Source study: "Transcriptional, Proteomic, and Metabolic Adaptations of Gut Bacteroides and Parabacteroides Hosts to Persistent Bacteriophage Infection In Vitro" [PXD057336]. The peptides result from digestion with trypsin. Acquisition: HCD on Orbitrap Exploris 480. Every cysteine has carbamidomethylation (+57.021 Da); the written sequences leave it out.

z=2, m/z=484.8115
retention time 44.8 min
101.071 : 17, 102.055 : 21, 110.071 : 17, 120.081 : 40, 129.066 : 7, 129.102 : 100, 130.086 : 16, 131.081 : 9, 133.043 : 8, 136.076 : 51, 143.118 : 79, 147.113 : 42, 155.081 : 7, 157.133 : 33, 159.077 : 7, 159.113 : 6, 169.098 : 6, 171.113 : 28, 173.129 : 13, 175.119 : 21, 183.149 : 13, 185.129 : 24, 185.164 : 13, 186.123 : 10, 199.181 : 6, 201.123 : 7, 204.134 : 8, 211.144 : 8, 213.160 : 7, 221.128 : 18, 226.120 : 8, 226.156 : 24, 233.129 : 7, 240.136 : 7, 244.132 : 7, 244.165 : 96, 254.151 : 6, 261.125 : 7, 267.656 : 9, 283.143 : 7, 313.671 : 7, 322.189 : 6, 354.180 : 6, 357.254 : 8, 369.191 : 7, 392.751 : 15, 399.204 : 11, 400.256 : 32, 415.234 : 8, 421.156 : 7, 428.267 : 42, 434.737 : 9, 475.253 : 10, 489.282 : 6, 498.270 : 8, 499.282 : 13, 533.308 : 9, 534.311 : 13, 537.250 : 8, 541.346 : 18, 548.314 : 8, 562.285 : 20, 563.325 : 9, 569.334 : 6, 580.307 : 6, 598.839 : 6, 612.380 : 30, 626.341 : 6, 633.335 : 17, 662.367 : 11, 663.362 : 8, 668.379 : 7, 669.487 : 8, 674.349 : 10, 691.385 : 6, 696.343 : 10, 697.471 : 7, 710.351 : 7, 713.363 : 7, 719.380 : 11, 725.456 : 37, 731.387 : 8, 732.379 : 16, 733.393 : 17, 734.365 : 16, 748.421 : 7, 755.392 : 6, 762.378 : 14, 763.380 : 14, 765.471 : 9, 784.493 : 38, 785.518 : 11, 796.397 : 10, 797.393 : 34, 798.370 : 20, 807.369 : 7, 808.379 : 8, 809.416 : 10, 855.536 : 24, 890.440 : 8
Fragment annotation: {"147.113": "y1 +K", "244.165": "y2 +P", "357.254": "y3 +L", "784.493": "y7", "392.751": "y7++", "855.536": "y8 +A", "428.267": "y8++", "185.129": "b2 +LA", "499.282": "b5 +DKA", "612.380": "b6 +L", "725.456": "b7 +L", "129.102": "y1-H2O", "130.086": "y1-NH3", "226.156": "y2-H2O", "157.133": "a2"}
Candidate: LADKALLPK (99%)
Mods: none; Chemical formula: C45H81N11O12; Calculated mass: 967.6066 Da; Precursor error: +1.9 ppm; Share of listed intensity explained: 34%; Backbone bonds with an ion: 6 of 8; Stretches of unproven order: D3-A5
Probable second peptide in the scan: IREYAEQYPGVK (3+, m/z 484.92): y4 400.256, b5 633.335, b6 762.378, b7 890.440